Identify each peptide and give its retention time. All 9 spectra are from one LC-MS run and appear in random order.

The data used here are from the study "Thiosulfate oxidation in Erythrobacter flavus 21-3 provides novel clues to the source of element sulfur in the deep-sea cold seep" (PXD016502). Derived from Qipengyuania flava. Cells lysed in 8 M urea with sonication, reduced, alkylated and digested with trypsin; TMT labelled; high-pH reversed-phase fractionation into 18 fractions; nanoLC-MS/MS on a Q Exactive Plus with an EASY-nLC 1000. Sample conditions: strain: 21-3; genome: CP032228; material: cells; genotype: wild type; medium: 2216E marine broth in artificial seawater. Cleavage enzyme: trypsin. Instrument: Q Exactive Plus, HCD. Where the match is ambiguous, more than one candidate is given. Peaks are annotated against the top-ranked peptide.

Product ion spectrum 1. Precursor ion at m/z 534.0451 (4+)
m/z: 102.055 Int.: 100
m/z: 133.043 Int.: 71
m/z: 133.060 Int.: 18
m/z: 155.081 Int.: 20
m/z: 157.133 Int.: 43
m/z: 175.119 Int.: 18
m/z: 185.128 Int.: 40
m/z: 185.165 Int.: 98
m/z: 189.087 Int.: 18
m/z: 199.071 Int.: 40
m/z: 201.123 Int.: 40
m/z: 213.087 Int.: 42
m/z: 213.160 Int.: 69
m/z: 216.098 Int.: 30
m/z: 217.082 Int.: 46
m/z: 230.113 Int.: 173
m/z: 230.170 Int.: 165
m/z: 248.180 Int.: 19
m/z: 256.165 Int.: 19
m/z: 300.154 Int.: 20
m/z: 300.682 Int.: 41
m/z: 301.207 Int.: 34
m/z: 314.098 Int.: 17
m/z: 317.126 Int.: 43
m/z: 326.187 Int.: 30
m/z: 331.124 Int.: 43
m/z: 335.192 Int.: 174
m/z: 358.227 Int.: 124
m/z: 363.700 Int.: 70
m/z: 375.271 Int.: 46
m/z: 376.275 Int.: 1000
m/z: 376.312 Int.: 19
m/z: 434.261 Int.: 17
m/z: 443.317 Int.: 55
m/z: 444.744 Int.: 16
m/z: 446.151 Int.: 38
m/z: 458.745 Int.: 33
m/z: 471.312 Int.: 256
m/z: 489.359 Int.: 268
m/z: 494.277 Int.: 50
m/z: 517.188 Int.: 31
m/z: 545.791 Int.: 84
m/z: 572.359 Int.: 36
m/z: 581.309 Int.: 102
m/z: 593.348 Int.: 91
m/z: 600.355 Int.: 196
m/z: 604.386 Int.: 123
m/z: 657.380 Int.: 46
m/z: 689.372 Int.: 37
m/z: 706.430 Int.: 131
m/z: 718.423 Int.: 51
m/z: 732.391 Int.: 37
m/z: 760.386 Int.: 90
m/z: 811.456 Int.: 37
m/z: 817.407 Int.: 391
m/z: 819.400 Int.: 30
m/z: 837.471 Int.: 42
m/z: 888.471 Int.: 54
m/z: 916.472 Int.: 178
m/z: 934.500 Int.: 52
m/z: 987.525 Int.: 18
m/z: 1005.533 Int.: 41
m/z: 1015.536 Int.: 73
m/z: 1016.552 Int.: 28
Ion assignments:
y1 +K[TMT6plex] 376.275
y2 +I 489.359
y3 +D 604.386
y4 +N 718.423
y6 +DT 934.500
y7 +A 1005.533
y14(2+) 888.471
b1 +[TMT6plex]-A 301.207
b2 +G 358.227
b3 +L 471.312
b4 +E 600.355
b5 +C[Carbamidomethyl] 760.386
b6 +G 817.407
b7 +V 916.472
b8 +V 1015.536
y6-H2O(2+) 458.745
y7-H2O 987.525
a3 443.317
a4 572.359
a5 732.391
internal LA-CO 157.133
internal LA 185.128
internal VL-CO 185.165
internal DT-CO 189.087
internal DT-H2O 199.071
internal VL 213.160
internal TN 216.098
internal DT 217.082
internal GVV 256.165
internal GLE 300.154
internal C[Carbamidomethyl]GV 317.126
internal DTN 331.124
internal DTND 446.151
immonium E 102.055
immonium C(cam) 133.043
tag ion 230.170
Peptide candidates:
1. [TMT6plex]-AGLEC[Carbamidomethyl]GVVLADTNDIK[TMT6plex] (prob. 0.99)
Recorded at 23.9 min

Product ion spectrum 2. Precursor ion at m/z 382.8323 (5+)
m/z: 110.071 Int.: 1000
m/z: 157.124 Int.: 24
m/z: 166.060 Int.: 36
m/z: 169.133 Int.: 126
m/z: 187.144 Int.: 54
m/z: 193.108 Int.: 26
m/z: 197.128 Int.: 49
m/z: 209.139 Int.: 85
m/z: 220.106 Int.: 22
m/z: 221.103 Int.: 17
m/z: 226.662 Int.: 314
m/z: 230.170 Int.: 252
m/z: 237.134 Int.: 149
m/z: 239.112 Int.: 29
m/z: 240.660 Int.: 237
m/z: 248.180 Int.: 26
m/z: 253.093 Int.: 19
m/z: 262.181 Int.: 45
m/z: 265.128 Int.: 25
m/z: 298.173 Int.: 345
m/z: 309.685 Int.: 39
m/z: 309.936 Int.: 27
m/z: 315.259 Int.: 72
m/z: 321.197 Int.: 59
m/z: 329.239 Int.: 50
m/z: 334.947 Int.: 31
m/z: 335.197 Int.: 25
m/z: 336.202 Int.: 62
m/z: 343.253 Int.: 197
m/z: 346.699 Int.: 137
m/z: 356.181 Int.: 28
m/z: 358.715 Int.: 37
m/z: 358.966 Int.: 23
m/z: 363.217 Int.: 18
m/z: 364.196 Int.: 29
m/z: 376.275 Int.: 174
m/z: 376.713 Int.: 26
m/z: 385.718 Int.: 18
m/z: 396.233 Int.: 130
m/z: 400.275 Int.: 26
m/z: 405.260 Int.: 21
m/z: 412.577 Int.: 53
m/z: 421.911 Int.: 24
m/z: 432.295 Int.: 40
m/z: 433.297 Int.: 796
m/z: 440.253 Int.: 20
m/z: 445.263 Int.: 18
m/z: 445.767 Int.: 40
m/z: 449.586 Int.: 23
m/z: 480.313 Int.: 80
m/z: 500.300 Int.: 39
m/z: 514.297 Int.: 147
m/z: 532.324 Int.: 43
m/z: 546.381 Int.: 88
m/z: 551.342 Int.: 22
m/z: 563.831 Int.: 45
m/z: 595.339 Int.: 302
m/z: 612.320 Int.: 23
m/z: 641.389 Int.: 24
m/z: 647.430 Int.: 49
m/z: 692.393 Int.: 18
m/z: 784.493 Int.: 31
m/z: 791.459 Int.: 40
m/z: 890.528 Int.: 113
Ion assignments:
y1 +K[TMT6plex] 376.275
y2 +G 433.297
y3 +L 546.381
y4 +T 647.430
y5 +H 784.493
b1 +[TMT6plex]-L 343.253
b2 +H 480.313
b2(2+) 240.660
b3 +D 595.339
b3(2+) 298.173
b4 +P 692.393
b4(2+) 346.699
b5 +V 791.459
b5(2+) 396.233
b6 +V 890.528
b6(2+) 445.767
b7(2+) +H 514.297
b8(2+) +V 563.831
b9(3+) +H 421.911
y8-H2O(2+) 551.342
a1 315.259
internal PV-CO 169.133
internal PV 197.128
internal VH-CO 209.139
internal HT-H2O 221.103
internal VH 237.134
internal HT 239.112
internal HD 253.093
internal VVH 336.202
internal PVVHV 532.324
immonium H 110.071
tag ion 230.170
Peptide candidates:
1. [TMT6plex]-LHDPVVHVHTLGK[TMT6plex] (prob. 0.99)
Recorded at 14.3 min

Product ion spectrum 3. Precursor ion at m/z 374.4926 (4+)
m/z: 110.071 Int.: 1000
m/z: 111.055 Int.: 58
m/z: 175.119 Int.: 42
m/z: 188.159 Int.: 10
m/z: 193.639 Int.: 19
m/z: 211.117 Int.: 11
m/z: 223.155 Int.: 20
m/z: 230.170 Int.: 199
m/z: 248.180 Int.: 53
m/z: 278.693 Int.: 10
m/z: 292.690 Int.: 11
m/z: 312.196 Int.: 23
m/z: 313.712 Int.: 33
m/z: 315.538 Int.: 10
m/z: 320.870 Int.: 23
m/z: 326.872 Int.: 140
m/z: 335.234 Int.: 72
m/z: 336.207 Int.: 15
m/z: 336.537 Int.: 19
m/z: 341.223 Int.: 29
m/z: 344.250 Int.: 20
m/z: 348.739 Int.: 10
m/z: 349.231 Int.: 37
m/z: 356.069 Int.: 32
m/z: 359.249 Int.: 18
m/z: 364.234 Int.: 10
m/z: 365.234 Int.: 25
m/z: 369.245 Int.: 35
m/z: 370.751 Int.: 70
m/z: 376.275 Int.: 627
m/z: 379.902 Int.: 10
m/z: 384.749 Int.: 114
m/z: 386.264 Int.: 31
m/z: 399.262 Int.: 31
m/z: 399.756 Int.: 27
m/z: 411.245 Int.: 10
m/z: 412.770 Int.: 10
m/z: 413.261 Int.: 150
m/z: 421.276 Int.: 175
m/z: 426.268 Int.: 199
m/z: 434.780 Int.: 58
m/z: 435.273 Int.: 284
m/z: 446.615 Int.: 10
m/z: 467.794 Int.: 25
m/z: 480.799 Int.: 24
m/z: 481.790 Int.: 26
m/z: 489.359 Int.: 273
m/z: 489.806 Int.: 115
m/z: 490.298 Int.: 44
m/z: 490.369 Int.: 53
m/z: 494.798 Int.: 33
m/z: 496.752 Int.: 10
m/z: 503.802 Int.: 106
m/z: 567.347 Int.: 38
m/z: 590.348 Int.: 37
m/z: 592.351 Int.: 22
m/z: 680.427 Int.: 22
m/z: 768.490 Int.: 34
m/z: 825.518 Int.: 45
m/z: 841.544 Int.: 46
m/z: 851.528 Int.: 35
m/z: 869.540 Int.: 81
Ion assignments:
y1 +K[TMT6plex] 376.275
y2 +I 489.359
y3(2+) +H 313.712
y4(2+) +T 364.234
y5(2+) +A 399.756
b1(2+) +[TMT6plex]-R 193.639
b3(2+) +PT 292.690
b4(2+) +I 349.231
b5 +A 768.490
b5(2+) 384.749
b6 +T 869.540
b6(2+) 435.273
b7(2+) +H 503.802
b7(3+) 336.207
y1-NH3 359.249
b3-NH3 567.347
b4-NH3 680.427
b6-H2O 851.528
b6-H2O(2+) 426.268
b7-H2O(2+) 494.798
a6 841.544
immonium H 110.071
tag ion 230.170
Peptide candidates:
1. [TMT6plex]-RPTIATHIK[TMT6plex] (prob. 0.99)
Recorded at 11.2 min

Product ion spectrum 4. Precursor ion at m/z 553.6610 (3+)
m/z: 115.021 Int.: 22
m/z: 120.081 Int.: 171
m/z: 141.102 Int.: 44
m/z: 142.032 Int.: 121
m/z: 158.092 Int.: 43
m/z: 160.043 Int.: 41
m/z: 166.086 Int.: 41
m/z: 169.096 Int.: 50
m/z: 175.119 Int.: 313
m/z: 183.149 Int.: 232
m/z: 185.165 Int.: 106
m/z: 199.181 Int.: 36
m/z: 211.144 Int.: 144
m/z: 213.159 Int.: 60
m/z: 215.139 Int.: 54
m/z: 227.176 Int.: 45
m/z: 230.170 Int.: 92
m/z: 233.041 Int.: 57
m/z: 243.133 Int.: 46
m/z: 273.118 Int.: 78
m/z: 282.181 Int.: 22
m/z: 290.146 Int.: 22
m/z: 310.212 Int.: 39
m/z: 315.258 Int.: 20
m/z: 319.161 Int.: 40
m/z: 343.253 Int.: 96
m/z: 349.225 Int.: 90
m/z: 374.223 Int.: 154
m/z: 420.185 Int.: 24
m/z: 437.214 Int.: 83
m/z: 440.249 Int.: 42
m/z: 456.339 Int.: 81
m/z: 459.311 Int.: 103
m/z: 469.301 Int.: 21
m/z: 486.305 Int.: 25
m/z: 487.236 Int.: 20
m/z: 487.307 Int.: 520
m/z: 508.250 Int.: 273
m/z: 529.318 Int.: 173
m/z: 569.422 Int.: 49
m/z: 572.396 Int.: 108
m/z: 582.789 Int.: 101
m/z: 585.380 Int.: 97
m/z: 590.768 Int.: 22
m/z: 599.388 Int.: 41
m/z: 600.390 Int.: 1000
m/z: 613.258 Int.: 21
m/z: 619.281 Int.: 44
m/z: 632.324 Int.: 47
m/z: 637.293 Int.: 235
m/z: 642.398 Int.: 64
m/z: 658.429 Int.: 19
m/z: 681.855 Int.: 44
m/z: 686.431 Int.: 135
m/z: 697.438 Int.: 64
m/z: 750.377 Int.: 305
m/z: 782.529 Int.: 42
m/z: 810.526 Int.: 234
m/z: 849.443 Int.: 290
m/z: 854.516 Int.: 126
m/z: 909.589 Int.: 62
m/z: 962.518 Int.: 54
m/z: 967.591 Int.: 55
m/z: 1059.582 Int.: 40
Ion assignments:
y1 +R 175.119
y2 +D 290.146
y3 +F 437.214
y4 +A 508.250
y5 +E 637.293
y6 +I 750.377
y7 +V 849.443
y9 +PI 1059.582
b2 +[TMT6plex]-GS 374.223
b3 +L 487.307
b4 +L 600.390
b5 +P 697.438
b6 +I 810.526
b7 +V 909.589
y1-NH3 158.092
y2-NH3 273.118
y3-NH3 420.185
y5-H2O 619.281
b3-H2O 469.301
a3 459.311
a4 572.396
a6 782.529
internal LP-CO 183.149
internal IV-CO 185.165
internal LL-CO 199.181
internal LP 211.144
internal IV 213.159
internal IE-CO 215.139
internal LL 227.176
internal IE 243.133
internal PIV 310.212
immonium F 120.081
tag ion 230.170
Peptide candidates:
1. [TMT6plex]-GSLLPIVIEAFDR (prob. 0.99)
Recorded at 33.7 min

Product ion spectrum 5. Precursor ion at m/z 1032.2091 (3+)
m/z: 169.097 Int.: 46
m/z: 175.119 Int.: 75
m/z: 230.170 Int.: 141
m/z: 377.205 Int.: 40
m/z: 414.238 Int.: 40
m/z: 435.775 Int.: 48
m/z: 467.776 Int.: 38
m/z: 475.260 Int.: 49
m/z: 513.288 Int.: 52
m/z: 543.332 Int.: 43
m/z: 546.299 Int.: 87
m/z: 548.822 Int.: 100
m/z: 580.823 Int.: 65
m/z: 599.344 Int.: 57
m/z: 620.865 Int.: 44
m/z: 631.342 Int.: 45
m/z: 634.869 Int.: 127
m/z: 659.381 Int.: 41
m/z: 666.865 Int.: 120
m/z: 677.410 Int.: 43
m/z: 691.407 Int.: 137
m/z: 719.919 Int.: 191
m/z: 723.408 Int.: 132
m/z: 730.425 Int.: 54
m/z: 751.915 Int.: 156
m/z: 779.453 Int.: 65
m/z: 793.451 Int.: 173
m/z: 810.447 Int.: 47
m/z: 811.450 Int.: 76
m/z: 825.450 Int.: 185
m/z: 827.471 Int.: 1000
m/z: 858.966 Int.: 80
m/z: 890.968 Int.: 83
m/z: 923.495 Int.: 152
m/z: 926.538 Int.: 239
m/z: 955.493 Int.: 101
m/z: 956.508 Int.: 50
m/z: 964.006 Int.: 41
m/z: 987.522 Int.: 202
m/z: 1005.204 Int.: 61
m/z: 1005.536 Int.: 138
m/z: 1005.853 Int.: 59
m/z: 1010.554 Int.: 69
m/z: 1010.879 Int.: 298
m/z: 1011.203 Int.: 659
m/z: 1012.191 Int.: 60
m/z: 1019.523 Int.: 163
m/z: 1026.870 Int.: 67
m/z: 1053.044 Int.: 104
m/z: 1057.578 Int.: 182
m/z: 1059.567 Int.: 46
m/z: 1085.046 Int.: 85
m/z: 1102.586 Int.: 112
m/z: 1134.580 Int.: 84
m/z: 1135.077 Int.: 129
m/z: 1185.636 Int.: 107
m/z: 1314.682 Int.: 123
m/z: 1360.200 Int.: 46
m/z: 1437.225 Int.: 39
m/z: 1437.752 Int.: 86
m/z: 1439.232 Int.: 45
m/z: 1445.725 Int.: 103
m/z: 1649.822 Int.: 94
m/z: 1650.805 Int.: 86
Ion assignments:
y1 +R 175.119
y4 +ATQ 475.260
y5 +A 546.299
y6 +L 659.381
y7 +A 730.425
y8 +P 827.471
y8(2+) 414.238
y9 +V 926.538
y10 +M 1057.578
y11 +Q 1185.636
y12 +E 1314.682
y13 +M 1445.725
y15 +GF 1649.822
b1 +[TMT6plex]-M[Oxidation] 377.205
b4(2+) +AEK[TMT6plex] 467.776
b6(2+) +PE 580.823
b7(2+) +T 631.342
b8(2+) +A 666.865
b9(2+) +L 723.408
b10(2+) +G 751.915
b11(2+) +F 825.450
b12(2+) +M 890.968
b13(2+) +E 955.493
b14(2+) +Q 1019.523
b15(2+) +M 1085.046
b16(2+) +V 1134.580
y8-NH3 810.447
b3-CH4SO 513.288
precursor-CH4SO(3+) 1010.879
internal PA 169.097
tag ion 230.170
b16(2+) iso1 1135.077
Peptide candidates:
1. [TMT6plex]-M[Oxidation]AEK[TMT6plex]PETALGFMEQMVPALAATQR (prob. 0.99)
Recorded at 32.1 min

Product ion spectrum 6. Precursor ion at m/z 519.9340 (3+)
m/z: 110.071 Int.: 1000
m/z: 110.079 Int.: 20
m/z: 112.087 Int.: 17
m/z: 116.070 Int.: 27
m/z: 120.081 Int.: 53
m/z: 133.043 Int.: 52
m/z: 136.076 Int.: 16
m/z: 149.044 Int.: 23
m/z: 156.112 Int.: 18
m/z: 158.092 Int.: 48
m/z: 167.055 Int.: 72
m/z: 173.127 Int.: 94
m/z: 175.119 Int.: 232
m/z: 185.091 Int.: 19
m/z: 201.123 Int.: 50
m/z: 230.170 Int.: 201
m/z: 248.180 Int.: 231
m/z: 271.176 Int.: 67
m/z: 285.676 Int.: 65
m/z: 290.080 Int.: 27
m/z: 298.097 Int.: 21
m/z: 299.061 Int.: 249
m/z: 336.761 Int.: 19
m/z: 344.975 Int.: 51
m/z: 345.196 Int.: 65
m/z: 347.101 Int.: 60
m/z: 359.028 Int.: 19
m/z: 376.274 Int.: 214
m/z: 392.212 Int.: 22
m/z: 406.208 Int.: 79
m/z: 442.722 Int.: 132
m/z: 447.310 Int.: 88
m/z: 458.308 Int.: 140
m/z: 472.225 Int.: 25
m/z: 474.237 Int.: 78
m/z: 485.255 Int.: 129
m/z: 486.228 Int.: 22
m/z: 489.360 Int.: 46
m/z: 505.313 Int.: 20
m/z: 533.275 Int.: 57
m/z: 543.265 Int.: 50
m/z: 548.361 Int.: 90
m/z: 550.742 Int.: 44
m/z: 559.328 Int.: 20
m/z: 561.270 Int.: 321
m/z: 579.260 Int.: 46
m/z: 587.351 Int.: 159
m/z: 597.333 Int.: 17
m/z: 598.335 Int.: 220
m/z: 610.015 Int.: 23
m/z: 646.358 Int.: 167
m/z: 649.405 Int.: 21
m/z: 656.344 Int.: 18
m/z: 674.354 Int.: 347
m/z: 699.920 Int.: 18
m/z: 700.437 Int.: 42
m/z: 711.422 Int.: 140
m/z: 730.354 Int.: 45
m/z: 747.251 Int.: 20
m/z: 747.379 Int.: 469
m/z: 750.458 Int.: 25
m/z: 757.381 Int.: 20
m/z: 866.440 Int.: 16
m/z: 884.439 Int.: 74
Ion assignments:
y1 +R 175.119
y4 +GII 458.308
y5 +E 587.351
y6 +C[Carbamidomethyl] 747.379
y7 +H 884.439
y7(2+) 442.722
b1 +[TMT6plex]-D 345.196
b2 +E 474.237
b3 +S 561.270
b4 +L 674.354
b5(2+) +H 406.208
b6(2+) +C[Carbamidomethyl] 486.228
b7(2+) +E 550.742
b8(2+) +G 579.260
y1-NH3 158.092
y2-NH3 271.176
y6-NH3 730.354
b3-H2O 543.265
b4-H2O 656.344
a3 533.275
a4 646.358
internal SL-CO 173.127
internal SL 201.123
internal C[Carbamidomethyl]E 290.080
internal HC[Carbamidomethyl] 298.097
internal C[Carbamidomethyl]EG 347.101
immonium H 110.071
immonium R-NH3 112.087
immonium C(cam) 133.043
tag ion 230.170
Peptide candidates:
1. [TMT6plex]-DESLHC[Carbamidomethyl]EGIIR (prob. 0.99)
Recorded at 14.0 min

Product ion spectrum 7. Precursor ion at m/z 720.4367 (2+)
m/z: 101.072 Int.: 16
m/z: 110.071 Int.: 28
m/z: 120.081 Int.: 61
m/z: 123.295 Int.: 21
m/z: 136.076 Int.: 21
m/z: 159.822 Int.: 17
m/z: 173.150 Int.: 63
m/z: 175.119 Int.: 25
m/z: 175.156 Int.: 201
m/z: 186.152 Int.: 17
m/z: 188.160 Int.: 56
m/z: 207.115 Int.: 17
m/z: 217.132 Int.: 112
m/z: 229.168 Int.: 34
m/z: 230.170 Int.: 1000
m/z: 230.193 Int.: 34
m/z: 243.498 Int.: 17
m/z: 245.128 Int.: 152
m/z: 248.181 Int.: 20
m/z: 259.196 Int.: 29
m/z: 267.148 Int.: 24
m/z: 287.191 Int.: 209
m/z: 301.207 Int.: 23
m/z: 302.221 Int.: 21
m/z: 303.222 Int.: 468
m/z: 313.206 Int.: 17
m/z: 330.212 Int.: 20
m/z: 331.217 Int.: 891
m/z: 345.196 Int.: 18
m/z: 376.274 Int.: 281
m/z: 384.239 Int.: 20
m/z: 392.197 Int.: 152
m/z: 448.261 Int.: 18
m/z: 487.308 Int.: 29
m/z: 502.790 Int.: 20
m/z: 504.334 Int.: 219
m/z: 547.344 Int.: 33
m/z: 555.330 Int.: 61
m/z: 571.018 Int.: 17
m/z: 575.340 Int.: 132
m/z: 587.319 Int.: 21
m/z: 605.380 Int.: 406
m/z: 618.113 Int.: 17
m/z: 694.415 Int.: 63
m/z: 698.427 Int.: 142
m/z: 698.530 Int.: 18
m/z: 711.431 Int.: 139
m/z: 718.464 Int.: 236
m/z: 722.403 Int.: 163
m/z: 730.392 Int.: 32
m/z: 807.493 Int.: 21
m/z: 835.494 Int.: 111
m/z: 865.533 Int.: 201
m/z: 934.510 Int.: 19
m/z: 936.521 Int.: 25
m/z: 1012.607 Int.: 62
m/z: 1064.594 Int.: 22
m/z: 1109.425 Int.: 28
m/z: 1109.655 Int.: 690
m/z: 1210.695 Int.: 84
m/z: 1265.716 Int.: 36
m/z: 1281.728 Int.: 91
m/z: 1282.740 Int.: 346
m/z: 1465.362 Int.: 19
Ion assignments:
y1 +K[TMT6plex] 376.274
y2 +Q 504.334
y3 +T 605.380
y4 +L 718.464
y5 +F 865.533
y6 +F 1012.607
y7 +P 1109.655
y7(2+) 555.330
b1 +[TMT6plex]-T 331.217
b3 +PF 575.340
b4 +F 722.403
b5 +L 835.494
b7 +TQ 1064.594
y2-NH3 487.308
a1 303.222
a3 547.344
a4 694.415
a5 807.493
precursor-H2O(2+) 711.431
internal PF-CO 217.132
internal PF 245.128
internal PFF 392.197
immonium Q 101.072
immonium F 120.081
tag ion 230.170
Peptide candidates:
1. [TMT6plex]-TPFFLTQK[TMT6plex] (prob. 0.99)
Recorded at 26.1 min

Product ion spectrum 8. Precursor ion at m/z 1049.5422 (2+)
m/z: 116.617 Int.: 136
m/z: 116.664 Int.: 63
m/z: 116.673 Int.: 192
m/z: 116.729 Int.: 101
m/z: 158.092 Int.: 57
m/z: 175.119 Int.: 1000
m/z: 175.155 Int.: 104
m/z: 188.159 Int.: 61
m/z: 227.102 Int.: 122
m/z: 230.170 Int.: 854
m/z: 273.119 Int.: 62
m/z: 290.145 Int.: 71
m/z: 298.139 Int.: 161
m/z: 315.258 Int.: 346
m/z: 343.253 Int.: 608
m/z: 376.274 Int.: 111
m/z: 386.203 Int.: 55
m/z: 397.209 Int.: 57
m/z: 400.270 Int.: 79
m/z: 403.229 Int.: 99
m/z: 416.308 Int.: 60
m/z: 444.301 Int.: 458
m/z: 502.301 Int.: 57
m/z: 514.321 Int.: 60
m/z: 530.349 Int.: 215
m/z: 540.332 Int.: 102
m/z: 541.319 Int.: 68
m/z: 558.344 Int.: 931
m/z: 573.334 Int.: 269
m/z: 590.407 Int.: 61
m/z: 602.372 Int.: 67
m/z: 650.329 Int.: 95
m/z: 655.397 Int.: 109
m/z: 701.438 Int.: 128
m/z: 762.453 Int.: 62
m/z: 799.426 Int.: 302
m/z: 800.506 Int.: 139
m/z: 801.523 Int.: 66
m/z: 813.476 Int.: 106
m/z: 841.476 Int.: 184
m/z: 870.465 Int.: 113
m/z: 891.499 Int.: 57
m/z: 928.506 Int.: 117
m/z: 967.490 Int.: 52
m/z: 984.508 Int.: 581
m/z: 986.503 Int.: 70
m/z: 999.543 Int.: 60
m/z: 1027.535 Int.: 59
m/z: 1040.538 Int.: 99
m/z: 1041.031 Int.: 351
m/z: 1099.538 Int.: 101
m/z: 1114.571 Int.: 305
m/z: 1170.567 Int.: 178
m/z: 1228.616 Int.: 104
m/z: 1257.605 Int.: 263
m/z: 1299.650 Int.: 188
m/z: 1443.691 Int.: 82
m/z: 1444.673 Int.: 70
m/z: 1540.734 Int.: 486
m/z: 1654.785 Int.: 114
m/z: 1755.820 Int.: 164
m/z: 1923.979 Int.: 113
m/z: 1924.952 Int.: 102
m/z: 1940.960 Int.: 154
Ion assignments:
y1 +R 175.119
y2 +D 290.145
y3 +L 403.229
y4 +V 502.301
y5 +A 573.334
y7 +PE 799.426
y8 +A 870.465
y9 +N 984.508
y10 +D 1099.538
y11 +A 1170.567
y12 +S 1257.605
y13 +W 1443.691
y14 +P 1540.734
y15 +N 1654.785
y16 +T 1755.820
b1 +[TMT6plex]-L 343.253
b2 +T 444.301
b3 +N 558.344
b4 +P 655.397
b5 +W 841.476
b6 +S 928.506
b7 +A 999.543
b8 +D 1114.571
b9 +N 1228.616
b10 +A 1299.650
y1-NH3 158.092
y2-NH3 273.119
y3-NH3 386.203
y9-NH3 967.490
b3-H2O 540.332
b3-NH3 541.319
a1 315.258
a2 416.308
a3 530.349
a5 813.476
precursor-H2O(2+) 1040.538
precursor-NH3(2+) 1041.031
internal PE 227.102
internal APE 298.139
internal PEAV 397.209
tag ion 230.170
Peptide candidates:
1. [TMT6plex]-LTNPWSADNAPEAVLDR (prob. 0.99)
Recorded at 26.4 min

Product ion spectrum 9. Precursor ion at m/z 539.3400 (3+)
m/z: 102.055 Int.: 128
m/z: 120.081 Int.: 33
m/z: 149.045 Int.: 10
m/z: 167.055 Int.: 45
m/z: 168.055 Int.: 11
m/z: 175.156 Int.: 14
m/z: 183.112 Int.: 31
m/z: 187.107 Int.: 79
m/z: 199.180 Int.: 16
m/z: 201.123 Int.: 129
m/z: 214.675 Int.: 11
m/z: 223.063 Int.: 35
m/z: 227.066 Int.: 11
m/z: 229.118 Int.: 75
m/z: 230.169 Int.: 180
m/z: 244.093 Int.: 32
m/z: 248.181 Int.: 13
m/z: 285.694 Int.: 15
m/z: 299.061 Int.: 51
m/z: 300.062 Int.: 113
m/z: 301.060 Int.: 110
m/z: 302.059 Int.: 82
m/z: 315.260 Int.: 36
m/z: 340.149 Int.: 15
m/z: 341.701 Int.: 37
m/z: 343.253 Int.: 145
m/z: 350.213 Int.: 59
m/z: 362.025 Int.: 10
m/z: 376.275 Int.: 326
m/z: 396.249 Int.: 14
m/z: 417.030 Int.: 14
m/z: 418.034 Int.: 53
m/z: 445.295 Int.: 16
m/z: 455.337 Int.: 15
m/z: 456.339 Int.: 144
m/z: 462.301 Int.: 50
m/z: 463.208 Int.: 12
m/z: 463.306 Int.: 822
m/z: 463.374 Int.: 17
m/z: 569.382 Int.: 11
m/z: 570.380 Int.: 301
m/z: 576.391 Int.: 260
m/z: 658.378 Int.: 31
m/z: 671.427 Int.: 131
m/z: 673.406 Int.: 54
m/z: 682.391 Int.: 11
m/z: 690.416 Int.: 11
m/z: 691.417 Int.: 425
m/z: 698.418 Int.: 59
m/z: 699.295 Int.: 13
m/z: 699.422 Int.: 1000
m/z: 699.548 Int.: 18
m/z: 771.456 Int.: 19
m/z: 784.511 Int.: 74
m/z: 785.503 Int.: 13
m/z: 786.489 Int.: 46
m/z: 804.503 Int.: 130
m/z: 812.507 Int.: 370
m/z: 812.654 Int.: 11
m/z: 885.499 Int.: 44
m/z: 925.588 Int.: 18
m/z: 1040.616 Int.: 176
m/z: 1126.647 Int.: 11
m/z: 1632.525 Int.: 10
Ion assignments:
y1 +K[TMT6plex] 376.275
y2 +S 463.306
y3 +L 576.391
y4 +D 691.417
y5 +L 804.503
b1 +[TMT6plex]-L 343.253
b2 +L 456.339
b3 +N 570.380
b4 +E 699.422
b5 +L 812.507
b6 +L 925.588
b7 +D 1040.616
y2-H2O 445.295
y4-H2O 673.406
y5-H2O 786.489
b4-NH3 682.391
a1 315.260
a4 671.427
a5 784.511
internal LS-H2O 183.112
internal LS 201.123
internal LD 229.118
internal NE 244.093
immonium E 102.055
tag ion 230.169
Peptide candidates:
1. [TMT6plex]-LLNELLDLSK[TMT6plex] (prob. 0.99)
Recorded at 33.3 min